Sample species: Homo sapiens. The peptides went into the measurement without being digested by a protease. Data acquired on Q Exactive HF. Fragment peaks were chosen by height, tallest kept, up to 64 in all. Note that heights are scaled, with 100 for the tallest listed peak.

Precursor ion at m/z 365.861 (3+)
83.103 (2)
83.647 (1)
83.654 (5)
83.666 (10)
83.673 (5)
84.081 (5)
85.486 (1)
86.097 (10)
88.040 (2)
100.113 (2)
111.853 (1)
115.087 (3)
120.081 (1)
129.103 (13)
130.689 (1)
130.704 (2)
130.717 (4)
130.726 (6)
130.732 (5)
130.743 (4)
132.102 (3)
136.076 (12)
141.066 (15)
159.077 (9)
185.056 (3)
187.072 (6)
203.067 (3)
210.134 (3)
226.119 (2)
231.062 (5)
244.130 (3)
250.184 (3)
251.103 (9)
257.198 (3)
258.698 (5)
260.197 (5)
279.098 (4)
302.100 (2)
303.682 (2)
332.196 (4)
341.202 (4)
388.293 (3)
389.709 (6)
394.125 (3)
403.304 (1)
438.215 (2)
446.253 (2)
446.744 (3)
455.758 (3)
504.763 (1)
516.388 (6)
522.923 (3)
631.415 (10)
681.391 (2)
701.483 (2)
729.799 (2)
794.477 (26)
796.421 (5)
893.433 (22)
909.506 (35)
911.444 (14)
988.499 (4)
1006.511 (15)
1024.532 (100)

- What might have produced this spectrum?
  1) ADDYDKKKL - 0.99

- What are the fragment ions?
  84.081 immonium K-NH3, 86.097 immonium L/I, 88.040 immonium D, 132.102 y1, 136.076 immonium Y, 159.077 a2, 187.072 b2, 203.067 int(DD-CO), 231.062 int(DD), 244.130 int(DK), 250.184 y4-NH3++, 251.103 int(DY-CO), 257.198 int(KK), 258.698 y4++, 260.197 y2, 279.098 int(DY), 302.100 b3, 388.293 y3, 394.125 int(DDY), 446.253 y7-H2O++, 446.744 y7-NH3++, 516.388 y4, 631.415 y5, 794.477 y6, 909.506 y7, 1024.532 y8

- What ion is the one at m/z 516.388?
  Assignment for m/z 516.388: y4, i.e. the last 4 residues (KKKL), charge 1+.